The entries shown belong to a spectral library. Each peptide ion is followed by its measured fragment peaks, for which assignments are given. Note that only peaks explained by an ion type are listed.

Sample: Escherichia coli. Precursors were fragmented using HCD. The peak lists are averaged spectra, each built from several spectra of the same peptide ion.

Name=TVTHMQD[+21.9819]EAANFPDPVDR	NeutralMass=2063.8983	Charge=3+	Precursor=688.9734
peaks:
• (1220.4941, 51) [b(11)]
• (1192.5166, 34) [a(11)]
• (932.9042, 38) [y(16)++]
• (845.4215, 31) [y(7)]
• (835.3334, 31) [b(7)]
• (813.8448, 78) [y(14)++]
• (748.3254, 29) [y(13)++]
• (698.3468, 196) [b(6)]
• (601.2947, 60) [y(5)]
• (518.2132, 39) [b(9)++]
• (486.2676, 999) [y(4)]
• (482.6919, 46) [b(8)++]
• (469.2414, 66) [y(4)-NH3]
• (468.2570, 42) [y(4)-H2O]
• (439.2321, 50) [b(4)]
• (418.1671, 47) [b(7)++]
• (349.6771, 37) [b(6)++]
• (290.1467, 41) [y(2)]
• (273.1197, 40) [y(2)-NH3]
• (269.1076, 30) [HM internal]
• (239.1143, 100) [TH internal]
• (211.1197, 40) [b(4)-H2O++]
• (201.1236, 194) [b(2)]
• (197.1288, 67) [PV internal]
• (175.1191, 412) [y(1)]
• (173.1287, 543) [a(2)]
• (169.1337, 57) [PV-CO internal]
• (158.0927, 38) [y(1)-NH3]
• (120.0809, 287) [immonium F]
• (112.0870, 33) [immonium R-NH3]
• (110.0713, 249) [immonium H]
• (101.0708, 60) [immonium Q]
Conf.: 99%

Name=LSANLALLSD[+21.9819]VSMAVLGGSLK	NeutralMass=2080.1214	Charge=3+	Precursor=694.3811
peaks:
• (1511.8271, 121) [y(15)]
• (1399.7505, 162) [y(14) isotope]
• (1398.7260, 220) [y(14)]
• (1380.7374, 126) [y(14)-H2O]
• (1285.6426, 385) [y(13)]
• (1198.6202, 152) [y(12)]
• (1188.6311, 155) [b(12)-H2O]
• (1020.5343, 999) [b(10)]
• (984.5196, 240) [y(20)++]
• (962.5428, 261) [y(10)]
• (875.5096, 175) [y(9)]
• (744.4623, 451) [y(8)]
• (673.4282, 434) [y(7)]
• (574.3579, 838) [y(6)]
• (461.2726, 842) [y(5)]
• (404.2512, 222) [y(4)]
• (386.2047, 239) [b(4)]
• (358.2108, 112) [a(4)]
• (347.2292, 220) [y(3)]
• (290.1169, 254) [SMA internal]
• (273.1201, 304) [SAN internal]
• (260.1970, 290) [y(2)]
• (254.1508, 313) [b(3)-H2O]
• (227.1765, 98) [LL internal]
• (219.0801, 198) [SM internal]
• (213.1609, 126) [VL internal]
• (203.0864, 120) [MA internal]
• (202.0834, 107) [GGS internal]
• (201.1239, 510) [b(2)]
• (199.1817, 174) [LL-CO internal]
• (191.0863, 130) [SM-CO internal]
• (187.1087, 136) [VS internal]
• (186.0878, 284) [AN internal]
• (185.1661, 122) [VL-CO internal]
• (183.1129, 448) [b(2)-H2O]
• (173.1287, 608) [a(2)]
• (159.0772, 202) [SA internal]
• (147.1132, 656) [y(1)]
• (130.0867, 379) [y(1)-NH3]
• (129.1026, 462) [y(1)-H2O]
• (104.0529, 368) [immonium M]
Conf.: 99%